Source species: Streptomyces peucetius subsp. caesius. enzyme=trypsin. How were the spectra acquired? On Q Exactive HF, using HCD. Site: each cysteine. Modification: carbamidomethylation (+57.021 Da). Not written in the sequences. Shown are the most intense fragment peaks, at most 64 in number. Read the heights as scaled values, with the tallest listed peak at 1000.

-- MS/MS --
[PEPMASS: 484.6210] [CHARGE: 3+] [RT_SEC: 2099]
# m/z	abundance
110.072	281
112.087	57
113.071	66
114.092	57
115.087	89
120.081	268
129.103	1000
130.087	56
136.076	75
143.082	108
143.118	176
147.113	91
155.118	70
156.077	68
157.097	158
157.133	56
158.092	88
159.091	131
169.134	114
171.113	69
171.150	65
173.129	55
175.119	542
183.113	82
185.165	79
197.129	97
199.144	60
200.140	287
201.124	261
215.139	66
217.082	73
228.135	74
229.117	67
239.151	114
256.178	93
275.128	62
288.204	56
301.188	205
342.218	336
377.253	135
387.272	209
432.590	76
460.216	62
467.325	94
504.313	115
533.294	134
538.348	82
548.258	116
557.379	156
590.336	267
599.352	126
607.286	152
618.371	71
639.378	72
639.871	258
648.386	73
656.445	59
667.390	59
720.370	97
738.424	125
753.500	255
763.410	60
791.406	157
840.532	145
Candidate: GVVGDLRRPDVLR - 0.90
Modifications: none
Elemental formula: C62H110N22O18
Calculated mass: 1450.8368 Da
Precursor mass error: +3.0 ppm
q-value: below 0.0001
From protein: Kynureninase (kynU, A0ABY6I9D9)
Position in protein: 359-371
Species: Streptomyces peucetius
Residues the ladder does not order: G1-V2, V3-R8, P9-D10
Labelled peaks: {"175.119": "y1", "288.204": "y2", "387.272": "y3", "599.352": "y5", "648.386": "y11(2+)", "432.590": "y11(3+)", "157.097": "b2", "533.294": "b10(2+)", "158.092": "y1-NH3", "738.424": "y6-NH3", "504.313": "y8-NH3(2+)", "590.336": "y10-NH3(2+)", "639.871": "y11-NH3(2+)", "129.103": "a2", "112.087": "imm R-NH3"}